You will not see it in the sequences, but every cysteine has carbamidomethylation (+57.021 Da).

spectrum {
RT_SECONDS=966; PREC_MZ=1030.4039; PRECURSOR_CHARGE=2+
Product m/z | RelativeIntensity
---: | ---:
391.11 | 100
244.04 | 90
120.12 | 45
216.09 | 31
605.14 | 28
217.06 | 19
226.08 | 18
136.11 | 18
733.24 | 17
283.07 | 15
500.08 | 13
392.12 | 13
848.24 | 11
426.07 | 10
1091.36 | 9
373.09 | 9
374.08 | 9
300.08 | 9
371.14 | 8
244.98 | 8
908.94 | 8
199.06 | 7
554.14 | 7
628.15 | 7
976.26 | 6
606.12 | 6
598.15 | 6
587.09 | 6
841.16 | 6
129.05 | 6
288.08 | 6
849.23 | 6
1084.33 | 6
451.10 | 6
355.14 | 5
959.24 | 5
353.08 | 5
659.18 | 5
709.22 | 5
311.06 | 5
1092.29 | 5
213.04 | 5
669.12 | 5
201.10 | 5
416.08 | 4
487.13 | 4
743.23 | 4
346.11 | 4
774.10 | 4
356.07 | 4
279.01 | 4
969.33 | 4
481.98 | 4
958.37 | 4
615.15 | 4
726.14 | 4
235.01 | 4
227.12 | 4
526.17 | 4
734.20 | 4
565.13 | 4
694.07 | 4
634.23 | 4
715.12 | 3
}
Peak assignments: {"y2": 235.01, "y6": 605.14, "y7": 733.24, "y8": 848.24, "y9": 976.26, "y10": 1091.36, "y16++": 908.94, "b2": 244.04, "b3": 391.11, "b4": 554.14, "b5": 669.12, "b6": 726.14, "b7": 841.16, "b8": 969.33, "b9": 1084.33, "y3-H2O": 288.08, "y6-H2O": 587.09, "y9-H2O": 958.37, "y9-NH3": 959.24, "b2-H2O": 226.08, "b3-H2O": 373.09, "b6-NH3": 709.22, "a2": 216.09, "a4": 526.17, "imm. F": 120.12, "imm. Y": 136.11, "b3 isotope": 392.12, "y6 isotope": 606.12, "y7 isotope": 734.20, "y8 isotope": 849.23, "y10 isotope": 1092.29}
Peptide: NEFYDGDQDQDKPDSAES (high)
Calculated monoisotopic mass: 2058.7927 Da
Mass error: +0.3 ppm
Share of listed intensity explained: 70%
From protein: Histone deacetylase (HDAC3, Q9VNC2)
Neutral mass: 2058.793 Da

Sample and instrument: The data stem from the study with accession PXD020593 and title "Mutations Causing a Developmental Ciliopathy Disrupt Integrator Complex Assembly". Organisms in this study: Drosophila melanogaster and Homo sapiens. Conditions of this sample: strain: S2. The sample was digested using trypsin. Acquisition instrument: Orbitrap Fusion. Low-resolution MS/MS; allow 0.5 m/z on fragment masses.